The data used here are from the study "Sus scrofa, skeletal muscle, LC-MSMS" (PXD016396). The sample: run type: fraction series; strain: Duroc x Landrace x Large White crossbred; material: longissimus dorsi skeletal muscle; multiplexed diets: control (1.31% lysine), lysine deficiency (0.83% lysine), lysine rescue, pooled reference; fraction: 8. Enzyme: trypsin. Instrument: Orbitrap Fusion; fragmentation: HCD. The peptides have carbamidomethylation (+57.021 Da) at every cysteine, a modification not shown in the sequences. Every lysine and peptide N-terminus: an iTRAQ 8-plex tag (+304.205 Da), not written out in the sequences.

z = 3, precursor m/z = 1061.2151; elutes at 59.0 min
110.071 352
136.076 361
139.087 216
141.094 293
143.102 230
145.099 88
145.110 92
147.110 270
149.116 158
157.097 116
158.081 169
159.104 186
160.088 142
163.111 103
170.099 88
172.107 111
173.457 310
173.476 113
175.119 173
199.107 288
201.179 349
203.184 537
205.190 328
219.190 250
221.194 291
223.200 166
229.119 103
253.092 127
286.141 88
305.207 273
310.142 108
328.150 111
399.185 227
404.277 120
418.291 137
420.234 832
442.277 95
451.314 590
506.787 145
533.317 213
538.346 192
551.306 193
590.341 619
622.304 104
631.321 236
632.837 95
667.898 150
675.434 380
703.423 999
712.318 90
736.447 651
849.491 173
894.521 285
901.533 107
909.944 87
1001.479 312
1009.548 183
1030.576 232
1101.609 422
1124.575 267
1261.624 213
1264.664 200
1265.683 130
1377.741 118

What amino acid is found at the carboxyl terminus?
K, lysine.

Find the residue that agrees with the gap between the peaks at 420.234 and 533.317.
gap=113.083; residue=leucine or isoleucine (L/I); residue mass=113.084

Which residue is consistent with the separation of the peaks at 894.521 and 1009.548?
The difference is 115.027, which corresponds to aspartate (D), residue mass 115.027.

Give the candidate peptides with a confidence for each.
DLGLPTEAYISVEEVHDDGTPTSK (confidence 99%)

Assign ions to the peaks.
703.423 b4, 420.234 b1, 736.447 y4, 590.341 b3, 451.314 y1, 1101.609 b8, 675.434 a4, 136.076 immonium Y, 110.071 immonium H, 199.107 internal-PT, 894.521 y6, 1124.575 y8, 631.321 y9++, 1030.576 b7, 399.185 internal-PTEA, 533.317 b2, 1261.624 y9, 1264.664 b9, 538.346 y2, 1009.548 y7, 253.092 internal-HD, 1377.741 b10, 328.150 internal-PTE, 901.533 b6, 622.304 y9-H2O++, 229.119 internal-VE

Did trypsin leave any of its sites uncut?
It has none.

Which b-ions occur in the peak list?
b1, b2, b3, b4, b6, b7, b8, b9 and b10.

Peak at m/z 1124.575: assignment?
The ion at m/z 1124.575 is y8, corresponding to the last 8 residues (DDGTPTSK), charge 1+.